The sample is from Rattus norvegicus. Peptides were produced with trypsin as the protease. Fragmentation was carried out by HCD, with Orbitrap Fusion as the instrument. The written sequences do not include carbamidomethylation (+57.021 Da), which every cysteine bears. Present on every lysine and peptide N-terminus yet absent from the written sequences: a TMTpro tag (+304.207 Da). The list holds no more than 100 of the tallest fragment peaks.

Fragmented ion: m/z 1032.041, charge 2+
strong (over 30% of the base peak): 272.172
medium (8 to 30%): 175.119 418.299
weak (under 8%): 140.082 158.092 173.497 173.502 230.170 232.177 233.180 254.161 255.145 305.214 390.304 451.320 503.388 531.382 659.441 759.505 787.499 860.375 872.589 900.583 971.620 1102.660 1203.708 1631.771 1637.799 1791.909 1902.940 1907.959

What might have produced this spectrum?
LLQQLAMTGTEEGDPR [99%]

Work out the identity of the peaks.
175.119 y1 | 272.172 y2 | 860.375 y8 | 418.299 b1 | 531.382 b2 | 659.441 b3 | 787.499 b4 | 900.583 b5 | 971.620 b6 | 1102.660 b7 | 1203.708 b8 | 1791.909 b14 | 158.092 y1-NH3 | 254.161 y2-H2O | 255.145 y2-NH3 | 390.304 a1 | 503.388 a2 | 759.505 a4 | 872.589 a5 | 305.214 tag ion

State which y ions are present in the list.
y1, y2 and y8.

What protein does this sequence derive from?
GTPase activating protein and VPS9 domains 1 (Gapvd1, A0A8I5Y674), residues 347 to 362.